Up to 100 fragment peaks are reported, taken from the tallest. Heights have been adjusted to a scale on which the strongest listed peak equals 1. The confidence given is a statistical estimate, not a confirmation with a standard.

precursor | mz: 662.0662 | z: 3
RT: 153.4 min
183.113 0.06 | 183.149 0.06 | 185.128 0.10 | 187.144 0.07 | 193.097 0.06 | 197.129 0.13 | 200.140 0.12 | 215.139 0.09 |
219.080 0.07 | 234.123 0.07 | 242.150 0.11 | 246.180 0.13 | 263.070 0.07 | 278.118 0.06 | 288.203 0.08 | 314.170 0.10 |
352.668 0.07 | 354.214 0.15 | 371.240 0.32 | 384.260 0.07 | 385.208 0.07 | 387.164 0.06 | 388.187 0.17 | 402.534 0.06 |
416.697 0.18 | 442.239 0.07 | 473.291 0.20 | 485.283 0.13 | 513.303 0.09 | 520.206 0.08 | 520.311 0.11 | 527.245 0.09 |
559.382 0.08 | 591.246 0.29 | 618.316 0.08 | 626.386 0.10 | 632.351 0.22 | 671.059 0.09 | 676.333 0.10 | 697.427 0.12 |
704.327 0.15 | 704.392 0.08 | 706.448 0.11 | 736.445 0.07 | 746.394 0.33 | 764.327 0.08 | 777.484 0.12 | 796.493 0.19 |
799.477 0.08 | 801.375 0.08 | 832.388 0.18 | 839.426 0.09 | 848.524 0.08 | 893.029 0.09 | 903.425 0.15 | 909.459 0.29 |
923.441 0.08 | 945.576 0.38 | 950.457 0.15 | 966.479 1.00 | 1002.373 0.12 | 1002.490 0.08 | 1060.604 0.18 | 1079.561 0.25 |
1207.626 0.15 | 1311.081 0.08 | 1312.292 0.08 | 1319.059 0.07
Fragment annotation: 246.180 y2 +VK, 559.382 y5 +SLI, 706.448 y6 +F, 777.484 y7 +A, 848.524 y8 +A, 945.576 y9 +P, 473.291 y9^2, 1060.604 y10 +D, 736.445 y14^2, 893.029 y17^2 +LAE, 200.140 b2 +KA, 384.260 b4 +LA, 513.303 b5 +E, 626.386 b6 +I, 697.427 b7 +A, 796.493 b8 +V, 520.311 b10^2 +KD, 183.113 b2-17, 314.170 internal LAE, 385.208 internal ALAE
Proposed peptide: KALAEIAVKDPAAFSLIVK
How sure: almost certain
PTMs: none | Theoretical neutral mass: 1983.1768 Da | Cleavages seen: 13 of 18 | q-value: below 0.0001 | Source protein: Large ribosomal subunit protein bL20 (rplT, Q8KAM7) | Measured neutral mass: 1983.177 Da | Residues whose order the peaks leave open: K1-A2, L3-A4, S15-I17, V18-K19

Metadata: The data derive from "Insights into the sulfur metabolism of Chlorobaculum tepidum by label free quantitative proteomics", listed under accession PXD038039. Biological source: Chlorobaculum tepidum TLS. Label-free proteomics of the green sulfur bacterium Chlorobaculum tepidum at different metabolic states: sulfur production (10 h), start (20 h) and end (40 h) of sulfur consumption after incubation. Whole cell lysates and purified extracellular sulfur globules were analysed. Sample details: material: whole cell lysate; time: 40 hours post incubation. Proteins were subjected to digestion with trypsin. Fragmented using HCD.